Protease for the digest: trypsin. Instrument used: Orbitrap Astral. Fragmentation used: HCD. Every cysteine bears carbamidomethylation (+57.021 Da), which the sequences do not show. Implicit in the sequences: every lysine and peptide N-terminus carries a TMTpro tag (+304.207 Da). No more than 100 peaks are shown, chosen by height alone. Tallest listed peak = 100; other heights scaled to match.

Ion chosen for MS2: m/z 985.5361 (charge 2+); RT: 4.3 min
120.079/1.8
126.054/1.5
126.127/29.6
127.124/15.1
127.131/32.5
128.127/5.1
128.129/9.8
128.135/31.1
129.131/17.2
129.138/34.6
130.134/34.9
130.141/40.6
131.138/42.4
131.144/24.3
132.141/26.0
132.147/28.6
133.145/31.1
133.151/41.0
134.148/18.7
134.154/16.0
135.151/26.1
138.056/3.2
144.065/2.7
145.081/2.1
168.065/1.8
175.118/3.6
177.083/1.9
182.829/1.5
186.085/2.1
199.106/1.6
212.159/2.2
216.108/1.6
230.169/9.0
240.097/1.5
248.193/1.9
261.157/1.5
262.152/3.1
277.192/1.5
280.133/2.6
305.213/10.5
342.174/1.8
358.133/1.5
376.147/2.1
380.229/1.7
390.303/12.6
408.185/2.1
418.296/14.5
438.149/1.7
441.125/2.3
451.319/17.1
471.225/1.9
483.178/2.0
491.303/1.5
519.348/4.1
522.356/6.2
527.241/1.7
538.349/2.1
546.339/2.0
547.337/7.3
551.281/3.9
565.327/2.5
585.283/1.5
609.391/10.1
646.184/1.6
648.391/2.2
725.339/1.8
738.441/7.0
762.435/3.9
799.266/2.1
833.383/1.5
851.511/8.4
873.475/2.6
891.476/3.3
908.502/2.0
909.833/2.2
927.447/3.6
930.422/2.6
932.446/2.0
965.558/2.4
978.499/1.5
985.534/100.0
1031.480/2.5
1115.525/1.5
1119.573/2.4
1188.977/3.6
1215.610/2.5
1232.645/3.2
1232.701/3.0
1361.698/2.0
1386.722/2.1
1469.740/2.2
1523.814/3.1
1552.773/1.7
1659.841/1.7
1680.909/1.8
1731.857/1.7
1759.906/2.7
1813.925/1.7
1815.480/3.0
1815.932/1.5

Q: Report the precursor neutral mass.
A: 1969.058 Da, which is the difference m/z − 1.00728 multiplied by 2.

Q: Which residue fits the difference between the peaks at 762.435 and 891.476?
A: The peaks are 129.041 apart, matching glutamate (E) with residue mass 129.043.

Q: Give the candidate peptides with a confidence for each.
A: IETNENNLESAK [0.99]

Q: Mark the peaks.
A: 126.127 = reporter; 127.124 = reporter; 127.131 = reporter; 128.127 = reporter; 128.129 = reporter; 128.135 = reporter; 129.131 = reporter; 129.138 = reporter; 130.134 = reporter; 130.141 = reporter; 131.138 = reporter; 131.144 = reporter; 132.141 = reporter; 132.147 = reporter; 133.145 = reporter; 133.151 = reporter; 134.148 = reporter; 134.154 = reporter; 135.151 = reporter; 305.213 = cleaved tag; 358.133 = int(NEN); 390.303 = a1+; 418.296 = b1+; 451.319 = y1+; 519.348 = a2+; 522.356 = y2+; 547.337 = b2+; 609.391 = y3+; 648.391 = b3+; 738.441 = y4+; 762.435 = b4+; 851.511 = y5+; 873.475 = b5-H2O+; 891.476 = b5+; 965.558 = y6+; 985.534 = p++; 1119.573 = b7+; 1215.610 = b8-NH3+; 1232.645 = b8+; 1361.698 = b9+; 1552.773 = y11+

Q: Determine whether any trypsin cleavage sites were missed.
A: None present.